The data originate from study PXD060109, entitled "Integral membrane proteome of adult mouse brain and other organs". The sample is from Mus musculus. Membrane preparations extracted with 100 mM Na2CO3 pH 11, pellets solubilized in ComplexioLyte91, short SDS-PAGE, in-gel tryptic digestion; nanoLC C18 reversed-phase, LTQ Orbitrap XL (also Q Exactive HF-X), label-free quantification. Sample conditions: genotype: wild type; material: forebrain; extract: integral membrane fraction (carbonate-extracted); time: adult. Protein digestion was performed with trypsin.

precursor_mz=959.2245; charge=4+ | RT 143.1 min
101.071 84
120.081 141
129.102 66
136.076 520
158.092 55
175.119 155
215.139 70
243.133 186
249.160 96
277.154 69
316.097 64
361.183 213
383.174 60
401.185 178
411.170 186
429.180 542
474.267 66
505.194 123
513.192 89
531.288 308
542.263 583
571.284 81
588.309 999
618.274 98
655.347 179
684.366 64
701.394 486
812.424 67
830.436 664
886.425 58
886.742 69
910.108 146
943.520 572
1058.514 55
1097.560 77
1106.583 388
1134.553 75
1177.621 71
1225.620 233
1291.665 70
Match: C[Pyro-carbamidomethyl]ATILLQGKEQPLDEEMKEAFQNAYLELGGLGER [70%]
Measured neutral mass: 3832.869 Da
Peak assignments:
101.071 84 imm Q
120.081 141 imm F
129.102 66 unknown
136.076 520 imm Y
158.092 55 y1-NH3
175.119 155 y1
215.139 70 internal TI
243.133 186 internal LE
249.160 96 internal YL-CO
277.154 69 internal YL
316.097 64 b3
361.183 213 y3
383.174 60 unknown
401.185 178 a4
411.170 186 b4-H2O
429.180 542 b4
474.267 66 y4
505.194 123 unknown
513.192 89 unknown
531.288 308 y5
542.263 583 b5
571.284 81 y6-NH3
588.309 999 y6
618.274 98 unknown
655.347 179 b6
684.366 64 y7-NH3
701.394 486 y7
812.424 67 y8-H2O
830.436 664 y8
886.425 58 b23^3
886.742 69 unknown
910.108 146 b24^3
943.520 572 y9
1058.514 55 unknown
1097.560 77 b10
1106.583 388 y10
1134.553 75 b20^2
1177.621 71 y11
1225.620 233 b11
1291.665 70 y12